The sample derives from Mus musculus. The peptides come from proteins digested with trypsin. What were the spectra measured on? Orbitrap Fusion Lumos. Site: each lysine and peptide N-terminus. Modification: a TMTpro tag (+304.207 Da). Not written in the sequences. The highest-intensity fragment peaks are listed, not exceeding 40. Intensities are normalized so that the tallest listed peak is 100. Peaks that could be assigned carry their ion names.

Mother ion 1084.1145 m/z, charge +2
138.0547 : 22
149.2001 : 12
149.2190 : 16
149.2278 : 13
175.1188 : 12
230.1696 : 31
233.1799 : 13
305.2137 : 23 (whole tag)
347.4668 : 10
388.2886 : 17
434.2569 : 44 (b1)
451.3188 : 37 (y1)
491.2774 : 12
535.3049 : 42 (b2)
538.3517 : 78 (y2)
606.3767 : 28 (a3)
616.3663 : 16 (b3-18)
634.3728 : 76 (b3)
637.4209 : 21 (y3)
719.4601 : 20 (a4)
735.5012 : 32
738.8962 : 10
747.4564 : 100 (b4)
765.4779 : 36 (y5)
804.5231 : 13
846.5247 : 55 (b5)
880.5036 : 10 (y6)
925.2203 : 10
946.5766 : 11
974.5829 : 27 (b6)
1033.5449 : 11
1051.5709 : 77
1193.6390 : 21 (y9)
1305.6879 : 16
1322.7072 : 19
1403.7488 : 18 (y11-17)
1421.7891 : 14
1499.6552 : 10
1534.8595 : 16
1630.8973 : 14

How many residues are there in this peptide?
15 amino acid residues.

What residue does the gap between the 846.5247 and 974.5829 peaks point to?
Gap: 128.0582 | Match: glutamine (Q) | Residue mass: 128.0586

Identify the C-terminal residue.
Lysine, written K.

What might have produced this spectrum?
ETVLVQGQQDGAVSK (99%)